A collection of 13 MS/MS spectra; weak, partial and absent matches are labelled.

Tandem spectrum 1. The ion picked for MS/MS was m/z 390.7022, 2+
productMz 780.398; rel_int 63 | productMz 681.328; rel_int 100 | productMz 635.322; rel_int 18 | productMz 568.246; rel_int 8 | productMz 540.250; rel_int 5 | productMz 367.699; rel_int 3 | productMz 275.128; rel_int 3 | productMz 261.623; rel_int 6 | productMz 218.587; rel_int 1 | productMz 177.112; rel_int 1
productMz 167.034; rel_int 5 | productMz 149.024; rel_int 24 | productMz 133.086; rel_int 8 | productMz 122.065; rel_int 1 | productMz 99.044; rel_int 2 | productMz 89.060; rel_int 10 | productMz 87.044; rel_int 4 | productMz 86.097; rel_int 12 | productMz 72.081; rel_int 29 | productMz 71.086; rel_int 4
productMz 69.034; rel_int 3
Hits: none found

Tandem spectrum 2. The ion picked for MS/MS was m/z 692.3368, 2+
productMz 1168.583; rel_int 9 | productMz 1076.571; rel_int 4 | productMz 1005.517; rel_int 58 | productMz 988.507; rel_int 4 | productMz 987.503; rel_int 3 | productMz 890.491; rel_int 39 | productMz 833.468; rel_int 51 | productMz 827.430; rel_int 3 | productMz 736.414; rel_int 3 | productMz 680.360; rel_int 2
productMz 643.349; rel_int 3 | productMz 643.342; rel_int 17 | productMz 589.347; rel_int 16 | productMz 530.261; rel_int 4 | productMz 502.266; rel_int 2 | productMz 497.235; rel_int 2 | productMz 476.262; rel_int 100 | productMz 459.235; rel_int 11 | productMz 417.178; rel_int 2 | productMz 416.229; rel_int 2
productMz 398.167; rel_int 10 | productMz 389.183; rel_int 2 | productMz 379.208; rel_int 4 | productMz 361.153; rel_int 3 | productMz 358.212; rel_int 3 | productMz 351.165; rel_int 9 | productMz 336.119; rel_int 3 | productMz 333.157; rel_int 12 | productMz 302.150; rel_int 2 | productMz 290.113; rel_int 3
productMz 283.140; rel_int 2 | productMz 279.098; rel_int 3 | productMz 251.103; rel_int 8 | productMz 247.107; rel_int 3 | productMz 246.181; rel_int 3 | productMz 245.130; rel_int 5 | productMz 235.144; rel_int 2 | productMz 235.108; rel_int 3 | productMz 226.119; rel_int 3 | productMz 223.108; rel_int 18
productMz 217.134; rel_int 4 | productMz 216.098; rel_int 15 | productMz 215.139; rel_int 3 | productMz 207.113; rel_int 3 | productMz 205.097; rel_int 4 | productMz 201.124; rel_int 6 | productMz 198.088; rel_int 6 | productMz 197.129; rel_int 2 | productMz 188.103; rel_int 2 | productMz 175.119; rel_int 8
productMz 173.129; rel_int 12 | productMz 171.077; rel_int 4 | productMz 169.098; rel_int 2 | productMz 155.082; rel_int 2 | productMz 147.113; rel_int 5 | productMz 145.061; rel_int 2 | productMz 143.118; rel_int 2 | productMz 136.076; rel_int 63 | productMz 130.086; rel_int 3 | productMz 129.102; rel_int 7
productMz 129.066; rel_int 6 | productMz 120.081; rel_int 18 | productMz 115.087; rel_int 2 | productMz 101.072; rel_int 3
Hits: unassigned

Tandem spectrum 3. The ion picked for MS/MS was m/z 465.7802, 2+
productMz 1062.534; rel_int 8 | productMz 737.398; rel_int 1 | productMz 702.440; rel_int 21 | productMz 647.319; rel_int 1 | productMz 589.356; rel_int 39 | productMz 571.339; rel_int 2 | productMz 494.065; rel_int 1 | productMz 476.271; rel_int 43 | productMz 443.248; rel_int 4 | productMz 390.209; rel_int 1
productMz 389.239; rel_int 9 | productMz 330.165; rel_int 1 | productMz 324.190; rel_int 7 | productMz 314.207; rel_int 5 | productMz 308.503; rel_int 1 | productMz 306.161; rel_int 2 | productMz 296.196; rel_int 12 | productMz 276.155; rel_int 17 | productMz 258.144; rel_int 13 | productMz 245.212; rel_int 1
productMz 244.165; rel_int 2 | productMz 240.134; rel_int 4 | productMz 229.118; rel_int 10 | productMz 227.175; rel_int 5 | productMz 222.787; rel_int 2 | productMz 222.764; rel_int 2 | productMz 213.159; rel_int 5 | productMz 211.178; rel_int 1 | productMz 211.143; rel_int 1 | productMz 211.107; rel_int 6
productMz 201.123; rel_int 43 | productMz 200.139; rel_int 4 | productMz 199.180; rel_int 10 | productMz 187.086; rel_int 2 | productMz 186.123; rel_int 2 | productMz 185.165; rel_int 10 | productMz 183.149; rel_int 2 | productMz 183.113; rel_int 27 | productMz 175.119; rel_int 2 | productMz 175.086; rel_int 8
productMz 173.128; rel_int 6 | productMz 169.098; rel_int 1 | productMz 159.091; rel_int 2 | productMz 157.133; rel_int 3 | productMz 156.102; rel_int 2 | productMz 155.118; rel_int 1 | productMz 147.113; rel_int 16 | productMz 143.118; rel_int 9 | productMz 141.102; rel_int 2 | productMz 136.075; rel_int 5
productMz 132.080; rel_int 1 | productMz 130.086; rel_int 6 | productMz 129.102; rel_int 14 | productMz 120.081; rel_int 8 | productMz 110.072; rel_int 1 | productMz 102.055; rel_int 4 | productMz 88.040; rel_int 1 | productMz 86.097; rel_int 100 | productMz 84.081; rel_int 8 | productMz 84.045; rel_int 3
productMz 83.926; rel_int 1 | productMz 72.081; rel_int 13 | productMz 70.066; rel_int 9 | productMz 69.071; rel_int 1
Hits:
* EVILSIEK [high]
Labelled peaks:
72.081,immonium V
84.045,immonium E-H2O
84.081,immonium K-NH3
86.097,immonium L/I
102.055,a1
129.102,y1-H2O
130.086,y1-NH3
147.113,y1
185.165,int VI-CO
199.180,int IL-CO
201.123,a2
211.107,b2-H2O
213.159,int VI
227.175,int IL
229.118,b2
258.144,y2-H2O
276.155,y2
314.207,a3
324.190,b3-H2O
330.165,int SIE
389.239,y3
443.248,int LSIE
476.271,y4
589.356,y5
702.440,y6

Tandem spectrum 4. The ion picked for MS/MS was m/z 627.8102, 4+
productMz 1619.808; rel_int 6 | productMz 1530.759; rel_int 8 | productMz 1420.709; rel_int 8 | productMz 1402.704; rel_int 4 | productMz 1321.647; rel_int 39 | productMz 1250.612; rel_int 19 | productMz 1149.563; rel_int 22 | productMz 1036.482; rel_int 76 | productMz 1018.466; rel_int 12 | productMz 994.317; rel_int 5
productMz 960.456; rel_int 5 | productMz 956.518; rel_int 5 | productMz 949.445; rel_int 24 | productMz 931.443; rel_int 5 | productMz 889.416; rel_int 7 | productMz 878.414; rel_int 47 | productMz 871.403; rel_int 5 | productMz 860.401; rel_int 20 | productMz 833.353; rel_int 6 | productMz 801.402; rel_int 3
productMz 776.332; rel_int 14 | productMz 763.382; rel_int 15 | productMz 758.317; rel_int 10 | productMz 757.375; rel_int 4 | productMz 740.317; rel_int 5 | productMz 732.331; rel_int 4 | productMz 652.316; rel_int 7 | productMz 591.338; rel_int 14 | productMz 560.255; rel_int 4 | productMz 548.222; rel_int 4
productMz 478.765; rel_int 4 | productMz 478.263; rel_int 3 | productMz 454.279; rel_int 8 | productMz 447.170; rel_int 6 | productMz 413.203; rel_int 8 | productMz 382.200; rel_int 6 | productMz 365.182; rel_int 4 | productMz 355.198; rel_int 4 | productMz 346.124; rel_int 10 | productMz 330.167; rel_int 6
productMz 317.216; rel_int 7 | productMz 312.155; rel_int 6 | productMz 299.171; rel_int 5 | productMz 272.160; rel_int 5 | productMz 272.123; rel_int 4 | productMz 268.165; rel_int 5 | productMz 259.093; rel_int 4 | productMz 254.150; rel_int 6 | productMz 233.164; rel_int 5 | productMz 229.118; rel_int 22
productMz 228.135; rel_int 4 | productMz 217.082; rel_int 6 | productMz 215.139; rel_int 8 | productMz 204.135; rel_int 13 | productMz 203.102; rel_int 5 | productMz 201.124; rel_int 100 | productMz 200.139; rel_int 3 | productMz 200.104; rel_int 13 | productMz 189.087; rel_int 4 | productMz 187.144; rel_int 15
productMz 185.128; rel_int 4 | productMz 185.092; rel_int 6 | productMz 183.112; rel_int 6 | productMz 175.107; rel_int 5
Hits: unassigned

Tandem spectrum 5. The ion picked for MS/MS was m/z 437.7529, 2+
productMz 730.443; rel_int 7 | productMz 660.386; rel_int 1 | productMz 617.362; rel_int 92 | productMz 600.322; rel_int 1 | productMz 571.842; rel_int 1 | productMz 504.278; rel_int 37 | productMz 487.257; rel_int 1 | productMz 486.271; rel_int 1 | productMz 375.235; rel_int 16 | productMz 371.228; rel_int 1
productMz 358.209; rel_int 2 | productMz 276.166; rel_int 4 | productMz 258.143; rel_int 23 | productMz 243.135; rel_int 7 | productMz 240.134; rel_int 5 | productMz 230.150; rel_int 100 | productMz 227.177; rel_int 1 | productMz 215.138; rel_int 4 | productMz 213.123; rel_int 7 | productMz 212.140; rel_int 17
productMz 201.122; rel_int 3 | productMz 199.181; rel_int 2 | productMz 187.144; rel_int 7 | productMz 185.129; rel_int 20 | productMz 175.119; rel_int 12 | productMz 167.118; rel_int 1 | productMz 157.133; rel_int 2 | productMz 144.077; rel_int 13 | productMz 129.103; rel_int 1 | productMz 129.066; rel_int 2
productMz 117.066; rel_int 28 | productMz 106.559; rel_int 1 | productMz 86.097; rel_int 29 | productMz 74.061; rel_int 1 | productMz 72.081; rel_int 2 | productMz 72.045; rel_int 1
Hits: none found

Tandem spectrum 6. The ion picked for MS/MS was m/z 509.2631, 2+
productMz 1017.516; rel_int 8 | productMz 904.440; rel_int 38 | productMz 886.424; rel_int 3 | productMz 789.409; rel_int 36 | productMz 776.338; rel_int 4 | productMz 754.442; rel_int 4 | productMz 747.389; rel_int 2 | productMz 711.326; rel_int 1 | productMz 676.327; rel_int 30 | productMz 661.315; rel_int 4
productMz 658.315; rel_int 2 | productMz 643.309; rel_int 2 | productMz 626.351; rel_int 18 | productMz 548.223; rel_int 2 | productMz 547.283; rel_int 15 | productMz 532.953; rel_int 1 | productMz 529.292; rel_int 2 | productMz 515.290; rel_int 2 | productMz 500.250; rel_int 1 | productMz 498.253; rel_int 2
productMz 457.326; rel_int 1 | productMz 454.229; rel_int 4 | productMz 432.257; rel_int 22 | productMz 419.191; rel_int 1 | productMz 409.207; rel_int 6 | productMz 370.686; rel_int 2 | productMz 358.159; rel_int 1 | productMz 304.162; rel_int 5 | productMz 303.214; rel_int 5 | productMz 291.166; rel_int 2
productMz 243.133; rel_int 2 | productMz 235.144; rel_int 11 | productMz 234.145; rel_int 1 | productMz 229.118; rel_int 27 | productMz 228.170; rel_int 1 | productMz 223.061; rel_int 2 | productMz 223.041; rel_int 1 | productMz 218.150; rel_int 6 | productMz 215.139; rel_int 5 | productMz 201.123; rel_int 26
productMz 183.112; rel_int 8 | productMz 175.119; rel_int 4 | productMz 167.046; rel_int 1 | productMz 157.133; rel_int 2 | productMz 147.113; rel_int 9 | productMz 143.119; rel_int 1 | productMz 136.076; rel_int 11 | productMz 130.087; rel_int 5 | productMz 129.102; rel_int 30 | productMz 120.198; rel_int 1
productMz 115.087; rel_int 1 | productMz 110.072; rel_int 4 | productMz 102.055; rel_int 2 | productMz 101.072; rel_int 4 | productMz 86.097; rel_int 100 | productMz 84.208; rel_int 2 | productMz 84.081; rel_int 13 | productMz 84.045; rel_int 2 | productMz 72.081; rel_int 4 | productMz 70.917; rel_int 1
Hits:
* EVEEVEKR [low]
Labelled peaks:
72.081,immonium V
84.045,immonium E-H2O
84.081,immonium K-NH3
102.055,a1
175.119,y1
201.123,a2
229.118,b2
303.214,y2
358.159,b3
432.257,y3
789.409,y6
1017.516,p

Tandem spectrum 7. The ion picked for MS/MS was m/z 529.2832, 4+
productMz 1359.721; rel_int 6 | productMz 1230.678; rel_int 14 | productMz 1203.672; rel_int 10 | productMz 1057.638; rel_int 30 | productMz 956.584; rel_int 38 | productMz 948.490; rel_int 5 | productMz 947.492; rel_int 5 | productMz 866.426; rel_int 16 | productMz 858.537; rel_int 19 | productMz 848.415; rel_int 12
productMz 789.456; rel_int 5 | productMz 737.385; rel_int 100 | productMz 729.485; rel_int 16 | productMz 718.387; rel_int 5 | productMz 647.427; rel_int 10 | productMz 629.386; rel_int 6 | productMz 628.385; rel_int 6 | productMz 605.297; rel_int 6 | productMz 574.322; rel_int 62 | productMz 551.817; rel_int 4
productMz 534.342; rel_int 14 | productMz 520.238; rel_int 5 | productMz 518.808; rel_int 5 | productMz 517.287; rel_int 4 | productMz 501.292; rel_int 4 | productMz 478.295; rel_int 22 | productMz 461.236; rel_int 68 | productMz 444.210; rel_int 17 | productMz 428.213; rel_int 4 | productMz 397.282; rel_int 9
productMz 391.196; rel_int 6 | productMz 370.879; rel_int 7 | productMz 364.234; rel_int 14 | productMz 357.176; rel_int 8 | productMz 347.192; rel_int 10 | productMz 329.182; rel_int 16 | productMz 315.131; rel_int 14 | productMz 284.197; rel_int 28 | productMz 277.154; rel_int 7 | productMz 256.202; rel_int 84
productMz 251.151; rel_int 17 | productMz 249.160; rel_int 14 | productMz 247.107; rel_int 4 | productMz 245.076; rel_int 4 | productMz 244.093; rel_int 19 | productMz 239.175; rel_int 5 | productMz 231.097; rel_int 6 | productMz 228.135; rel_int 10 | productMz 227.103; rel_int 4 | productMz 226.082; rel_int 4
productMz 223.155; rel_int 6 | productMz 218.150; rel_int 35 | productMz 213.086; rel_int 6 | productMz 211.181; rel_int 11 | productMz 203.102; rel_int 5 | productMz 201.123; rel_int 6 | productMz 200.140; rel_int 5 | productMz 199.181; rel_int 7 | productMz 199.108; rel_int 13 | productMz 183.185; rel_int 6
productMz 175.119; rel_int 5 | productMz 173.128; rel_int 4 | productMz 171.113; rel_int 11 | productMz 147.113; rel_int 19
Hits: unknown

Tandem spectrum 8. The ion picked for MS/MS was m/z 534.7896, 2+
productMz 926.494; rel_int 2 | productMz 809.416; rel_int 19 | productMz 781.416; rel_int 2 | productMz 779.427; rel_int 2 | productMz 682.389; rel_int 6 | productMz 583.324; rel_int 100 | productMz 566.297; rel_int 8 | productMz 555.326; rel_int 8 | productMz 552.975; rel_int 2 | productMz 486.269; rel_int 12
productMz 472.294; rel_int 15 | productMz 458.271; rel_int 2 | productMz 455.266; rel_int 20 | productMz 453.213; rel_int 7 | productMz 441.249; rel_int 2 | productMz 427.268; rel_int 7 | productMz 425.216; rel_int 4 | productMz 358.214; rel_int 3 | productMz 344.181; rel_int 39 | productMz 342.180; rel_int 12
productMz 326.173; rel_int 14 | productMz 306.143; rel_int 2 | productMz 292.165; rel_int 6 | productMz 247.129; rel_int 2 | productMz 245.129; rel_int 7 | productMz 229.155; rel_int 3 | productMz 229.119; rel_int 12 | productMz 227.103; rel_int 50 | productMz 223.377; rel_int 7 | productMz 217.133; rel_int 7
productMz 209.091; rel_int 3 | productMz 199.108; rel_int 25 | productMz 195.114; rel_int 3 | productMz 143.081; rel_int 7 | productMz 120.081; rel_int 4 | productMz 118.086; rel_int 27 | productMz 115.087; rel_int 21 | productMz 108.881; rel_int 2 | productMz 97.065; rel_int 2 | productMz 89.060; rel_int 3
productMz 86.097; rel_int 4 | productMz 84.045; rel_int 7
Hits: unassigned

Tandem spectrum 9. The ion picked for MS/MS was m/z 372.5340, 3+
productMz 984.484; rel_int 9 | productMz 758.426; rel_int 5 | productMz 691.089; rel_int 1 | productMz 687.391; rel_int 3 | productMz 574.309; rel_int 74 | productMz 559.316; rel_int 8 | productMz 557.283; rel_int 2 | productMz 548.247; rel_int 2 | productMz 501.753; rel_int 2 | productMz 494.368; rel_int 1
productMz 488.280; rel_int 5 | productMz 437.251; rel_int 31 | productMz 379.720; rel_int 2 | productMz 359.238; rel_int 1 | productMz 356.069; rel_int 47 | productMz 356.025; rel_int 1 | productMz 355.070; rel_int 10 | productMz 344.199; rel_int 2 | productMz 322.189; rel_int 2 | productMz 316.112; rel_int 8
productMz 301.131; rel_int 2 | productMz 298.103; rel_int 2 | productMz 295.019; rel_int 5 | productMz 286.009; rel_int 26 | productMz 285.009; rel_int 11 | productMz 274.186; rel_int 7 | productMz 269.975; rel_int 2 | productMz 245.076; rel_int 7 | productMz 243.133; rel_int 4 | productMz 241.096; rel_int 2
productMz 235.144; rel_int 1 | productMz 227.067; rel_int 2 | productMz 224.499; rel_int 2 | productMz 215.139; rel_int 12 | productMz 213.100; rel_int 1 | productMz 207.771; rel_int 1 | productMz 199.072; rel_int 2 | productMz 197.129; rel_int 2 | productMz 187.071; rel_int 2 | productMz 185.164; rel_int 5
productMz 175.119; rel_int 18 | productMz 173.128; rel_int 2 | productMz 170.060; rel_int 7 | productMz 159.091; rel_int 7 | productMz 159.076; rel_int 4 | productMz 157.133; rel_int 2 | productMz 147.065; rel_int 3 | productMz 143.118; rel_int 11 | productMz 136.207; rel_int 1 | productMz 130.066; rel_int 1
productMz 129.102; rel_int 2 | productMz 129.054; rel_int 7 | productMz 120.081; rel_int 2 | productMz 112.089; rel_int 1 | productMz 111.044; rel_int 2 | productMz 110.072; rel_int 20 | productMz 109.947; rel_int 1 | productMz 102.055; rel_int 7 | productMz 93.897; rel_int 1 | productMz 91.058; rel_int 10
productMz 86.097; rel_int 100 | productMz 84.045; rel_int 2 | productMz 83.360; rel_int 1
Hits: no reliable match

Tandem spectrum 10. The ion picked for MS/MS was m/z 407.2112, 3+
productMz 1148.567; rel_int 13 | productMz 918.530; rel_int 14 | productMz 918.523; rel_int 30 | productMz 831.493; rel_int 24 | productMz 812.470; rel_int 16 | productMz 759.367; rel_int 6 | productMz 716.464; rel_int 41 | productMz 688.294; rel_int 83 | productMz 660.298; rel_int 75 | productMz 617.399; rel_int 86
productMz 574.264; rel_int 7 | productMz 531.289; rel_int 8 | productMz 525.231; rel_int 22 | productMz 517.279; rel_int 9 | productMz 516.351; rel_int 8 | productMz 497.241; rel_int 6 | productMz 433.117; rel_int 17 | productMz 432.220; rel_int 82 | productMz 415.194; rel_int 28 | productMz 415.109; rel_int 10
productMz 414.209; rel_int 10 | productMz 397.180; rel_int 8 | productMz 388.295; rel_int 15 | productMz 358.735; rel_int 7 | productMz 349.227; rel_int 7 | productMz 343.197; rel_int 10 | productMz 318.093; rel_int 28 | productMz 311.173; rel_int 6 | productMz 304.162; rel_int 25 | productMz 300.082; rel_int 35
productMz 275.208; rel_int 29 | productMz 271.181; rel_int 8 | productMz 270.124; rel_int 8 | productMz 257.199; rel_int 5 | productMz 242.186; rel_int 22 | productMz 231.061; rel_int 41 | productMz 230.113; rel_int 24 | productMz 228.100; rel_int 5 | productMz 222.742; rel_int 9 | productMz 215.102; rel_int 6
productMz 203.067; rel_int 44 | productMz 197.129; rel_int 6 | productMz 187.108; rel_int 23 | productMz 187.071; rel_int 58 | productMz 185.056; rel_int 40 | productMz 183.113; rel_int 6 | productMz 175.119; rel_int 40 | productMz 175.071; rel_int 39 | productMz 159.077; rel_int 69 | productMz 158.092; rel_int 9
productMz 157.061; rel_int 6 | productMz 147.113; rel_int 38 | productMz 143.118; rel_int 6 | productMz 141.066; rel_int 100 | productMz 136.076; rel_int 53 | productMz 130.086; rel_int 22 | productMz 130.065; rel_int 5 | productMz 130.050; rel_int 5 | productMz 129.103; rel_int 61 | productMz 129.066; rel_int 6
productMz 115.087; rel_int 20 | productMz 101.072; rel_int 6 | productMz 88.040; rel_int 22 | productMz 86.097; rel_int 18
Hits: not identified

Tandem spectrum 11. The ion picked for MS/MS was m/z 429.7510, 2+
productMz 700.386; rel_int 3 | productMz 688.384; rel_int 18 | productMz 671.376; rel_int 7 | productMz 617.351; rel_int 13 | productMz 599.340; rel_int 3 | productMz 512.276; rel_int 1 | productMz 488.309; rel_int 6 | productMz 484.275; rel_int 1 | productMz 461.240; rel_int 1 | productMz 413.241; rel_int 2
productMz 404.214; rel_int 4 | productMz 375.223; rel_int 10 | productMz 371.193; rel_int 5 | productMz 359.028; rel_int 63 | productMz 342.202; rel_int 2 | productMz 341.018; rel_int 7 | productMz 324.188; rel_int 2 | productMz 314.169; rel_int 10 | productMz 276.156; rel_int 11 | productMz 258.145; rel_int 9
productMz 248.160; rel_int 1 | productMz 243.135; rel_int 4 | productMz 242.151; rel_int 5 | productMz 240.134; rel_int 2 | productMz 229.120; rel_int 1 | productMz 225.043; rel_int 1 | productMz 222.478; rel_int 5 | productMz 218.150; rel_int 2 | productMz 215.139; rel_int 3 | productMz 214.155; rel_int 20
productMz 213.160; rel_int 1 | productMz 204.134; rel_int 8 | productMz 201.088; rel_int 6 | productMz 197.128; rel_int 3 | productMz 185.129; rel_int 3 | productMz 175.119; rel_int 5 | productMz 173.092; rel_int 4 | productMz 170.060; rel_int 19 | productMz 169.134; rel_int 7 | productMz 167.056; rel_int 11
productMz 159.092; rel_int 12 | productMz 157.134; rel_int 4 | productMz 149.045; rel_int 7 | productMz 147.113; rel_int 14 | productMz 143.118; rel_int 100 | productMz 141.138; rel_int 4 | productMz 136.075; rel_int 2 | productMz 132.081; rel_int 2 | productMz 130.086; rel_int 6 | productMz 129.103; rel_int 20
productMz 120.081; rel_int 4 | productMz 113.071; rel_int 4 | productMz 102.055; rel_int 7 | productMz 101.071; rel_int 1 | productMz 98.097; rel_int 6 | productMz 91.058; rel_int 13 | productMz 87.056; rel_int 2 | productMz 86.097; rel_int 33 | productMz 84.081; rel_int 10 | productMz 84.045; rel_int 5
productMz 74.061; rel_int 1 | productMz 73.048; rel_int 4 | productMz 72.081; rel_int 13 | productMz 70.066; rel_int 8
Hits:
* IEQLVEK [fairly high]
Labelled peaks:
72.081,immonium V
84.045,immonium E-H2O
84.081,immonium K-NH3
86.097,immonium L/I
101.071,immonium Q
102.055,immonium E
129.103,y1-H2O
130.086,y1-NH3
147.113,y1
215.139,a2
243.135,b2
258.145,y2-H2O
276.156,y2
342.202,int LVE
371.193,b3
375.223,y3
484.275,b4
488.309,y4
599.340,y5-NH3

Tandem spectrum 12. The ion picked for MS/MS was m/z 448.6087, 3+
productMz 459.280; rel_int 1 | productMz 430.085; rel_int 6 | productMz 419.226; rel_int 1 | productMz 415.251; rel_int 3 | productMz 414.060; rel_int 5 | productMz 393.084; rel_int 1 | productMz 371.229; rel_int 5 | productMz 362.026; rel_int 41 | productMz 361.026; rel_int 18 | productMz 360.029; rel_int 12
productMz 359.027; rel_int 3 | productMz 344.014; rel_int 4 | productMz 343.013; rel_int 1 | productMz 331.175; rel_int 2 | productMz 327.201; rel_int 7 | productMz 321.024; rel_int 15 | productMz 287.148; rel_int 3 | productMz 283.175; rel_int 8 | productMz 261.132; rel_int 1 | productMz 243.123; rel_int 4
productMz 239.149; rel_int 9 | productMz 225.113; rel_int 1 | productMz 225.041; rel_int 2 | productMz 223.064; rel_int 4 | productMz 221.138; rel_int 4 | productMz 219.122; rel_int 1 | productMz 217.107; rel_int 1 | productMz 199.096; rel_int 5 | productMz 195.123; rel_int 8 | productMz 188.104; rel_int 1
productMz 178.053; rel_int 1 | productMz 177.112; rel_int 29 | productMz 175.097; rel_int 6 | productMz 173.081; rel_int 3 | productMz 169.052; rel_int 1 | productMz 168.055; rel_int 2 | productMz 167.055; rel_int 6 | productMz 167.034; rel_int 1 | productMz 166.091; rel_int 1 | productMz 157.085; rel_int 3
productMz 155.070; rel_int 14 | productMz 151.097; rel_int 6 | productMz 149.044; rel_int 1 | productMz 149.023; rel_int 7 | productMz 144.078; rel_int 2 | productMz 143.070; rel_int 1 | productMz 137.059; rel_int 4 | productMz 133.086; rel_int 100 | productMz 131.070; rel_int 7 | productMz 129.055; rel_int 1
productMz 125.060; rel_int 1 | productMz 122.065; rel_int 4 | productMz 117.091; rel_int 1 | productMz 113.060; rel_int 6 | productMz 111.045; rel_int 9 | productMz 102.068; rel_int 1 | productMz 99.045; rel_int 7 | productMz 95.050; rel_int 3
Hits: unassigned

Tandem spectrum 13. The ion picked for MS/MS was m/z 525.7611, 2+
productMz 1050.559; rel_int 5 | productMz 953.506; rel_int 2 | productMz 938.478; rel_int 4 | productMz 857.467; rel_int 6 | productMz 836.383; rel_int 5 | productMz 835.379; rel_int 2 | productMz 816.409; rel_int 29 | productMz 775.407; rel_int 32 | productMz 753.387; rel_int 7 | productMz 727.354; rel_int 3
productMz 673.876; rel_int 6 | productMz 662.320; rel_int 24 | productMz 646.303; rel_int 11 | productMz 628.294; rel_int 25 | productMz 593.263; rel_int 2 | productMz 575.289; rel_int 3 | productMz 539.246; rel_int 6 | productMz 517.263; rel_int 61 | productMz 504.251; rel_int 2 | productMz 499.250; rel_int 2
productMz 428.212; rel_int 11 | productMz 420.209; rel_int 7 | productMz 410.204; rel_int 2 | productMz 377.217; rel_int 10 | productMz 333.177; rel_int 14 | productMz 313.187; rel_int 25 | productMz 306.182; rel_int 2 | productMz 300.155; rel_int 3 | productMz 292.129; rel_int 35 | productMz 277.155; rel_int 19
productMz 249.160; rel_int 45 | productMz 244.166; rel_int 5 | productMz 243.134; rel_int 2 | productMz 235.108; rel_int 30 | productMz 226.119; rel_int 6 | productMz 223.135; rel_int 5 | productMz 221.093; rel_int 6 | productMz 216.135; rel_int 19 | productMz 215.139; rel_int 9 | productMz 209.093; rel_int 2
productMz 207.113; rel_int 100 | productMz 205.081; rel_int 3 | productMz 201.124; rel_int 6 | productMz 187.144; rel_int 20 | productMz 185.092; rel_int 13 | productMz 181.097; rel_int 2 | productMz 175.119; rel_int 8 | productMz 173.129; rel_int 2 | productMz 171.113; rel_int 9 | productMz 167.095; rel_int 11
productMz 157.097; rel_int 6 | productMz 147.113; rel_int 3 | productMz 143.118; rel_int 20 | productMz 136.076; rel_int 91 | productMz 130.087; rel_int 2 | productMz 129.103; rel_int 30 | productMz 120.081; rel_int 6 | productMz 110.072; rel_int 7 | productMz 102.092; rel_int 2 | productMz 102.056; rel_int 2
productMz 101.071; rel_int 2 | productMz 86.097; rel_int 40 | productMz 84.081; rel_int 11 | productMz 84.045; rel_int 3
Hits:
* AYGIEPSKDA [fairly high]
Labelled peaks:
84.045,immonium E-H2O
84.081,immonium K-NH3
86.097,immonium L/I
102.056,immonium E
136.076,immonium Y
143.118,int GI-CO
157.097,int PS-CO
171.113,int GI
185.092,int PS
205.081,y2
207.113,a2
215.139,int IE-CO
216.135,int SK
221.093,int YG
235.108,b2
243.134,int IE
292.129,b3
300.155,int GIE
313.187,int PSK
333.177,y3
420.209,y4
428.212,int PSKD
499.250,y5-H2O
517.263,y5
628.294,y6-H2O
646.303,y6
816.409,y8

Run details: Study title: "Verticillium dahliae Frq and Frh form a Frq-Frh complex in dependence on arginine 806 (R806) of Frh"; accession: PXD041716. The material is from Verticillium dahliae JR2. The study tests whether the clock proteins Frq and Frh of the plant pathogenic fungus Verticillium dahliae form a complex, and whether this depends on arginine 806 of Frh. GFP pull-downs from strains expressing Frh-GFP or Frh(R806H)-GFP were compared with a wild-type control carrying free GFP, in three biological replicates. Protein cleavage by trypsin. Analysis was carried out on Q Exactive HF. Multiply charged fragments may be listed at their singly charged m/z, since the data were charge-deconvoluted.